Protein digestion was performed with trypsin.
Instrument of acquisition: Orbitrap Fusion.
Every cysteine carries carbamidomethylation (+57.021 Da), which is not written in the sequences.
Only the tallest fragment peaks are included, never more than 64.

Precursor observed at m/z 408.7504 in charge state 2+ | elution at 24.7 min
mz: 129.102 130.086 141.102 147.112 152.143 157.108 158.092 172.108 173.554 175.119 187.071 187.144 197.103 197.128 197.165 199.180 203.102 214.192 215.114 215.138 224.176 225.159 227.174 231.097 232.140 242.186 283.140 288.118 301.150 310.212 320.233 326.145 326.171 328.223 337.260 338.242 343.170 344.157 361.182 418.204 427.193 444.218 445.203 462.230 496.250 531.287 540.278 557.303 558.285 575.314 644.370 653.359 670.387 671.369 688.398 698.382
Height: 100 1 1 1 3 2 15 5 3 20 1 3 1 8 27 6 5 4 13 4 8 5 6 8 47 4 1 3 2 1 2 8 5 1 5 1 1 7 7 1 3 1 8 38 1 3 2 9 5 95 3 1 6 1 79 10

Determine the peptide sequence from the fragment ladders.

The 2+ precursor ion, m/z 408.7504, has neutral mass 815.486 Da.

y series | from C-terminus | start H2O + H+ (19.018):
y1 175.119: +156.101 = R
y2 232.140: +57.021 = G
y3 361.182: +129.042 = E
y4 462.230: +101.048 = T
y5 575.314: +113.084 = L/I
y6 688.398: +113.084 = L/I
Gap between the last y ion and the whole peptide (MH+): 128.10 = K

The matching peptide is KLLTEGR; 815.487 Da is its calculated mass. These steps cannot tell L from I.

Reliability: 99%
Ion assignments: 575.314 y5+; 688.398 y6+; 232.140 y2+; 462.230 y4+; 175.119 y1+; 158.092 y1-NH3+; 215.114 y2-NH3+; 557.303 y5-H2O+; 445.203 y4-NH3+; 224.176 b2-H2O+; 231.097 int. TE; 197.128 int. LT-H2O; 344.157 y3-NH3+; 361.182 y3+; 670.387 y6-H2O+; 227.174 int. LL; 199.180 int. LL-CO; 203.102 int. TE-CO; 558.285 y5-NH3+; 337.260 b3-H2O+; 225.159 b2-NH3+; 215.138 int. LT; 242.186 b2+; 214.192 a2+; 187.144 int. LT-CO; 288.118 int. TEG; 157.108 y1-H2O+; 310.212 int. LLT-H2O; 328.223 int. LLT; 187.071 int. EG; 444.218 y4-H2O+; 671.369 y6-NH3+; 343.170 y3-H2O+; 338.242 b3-NH3+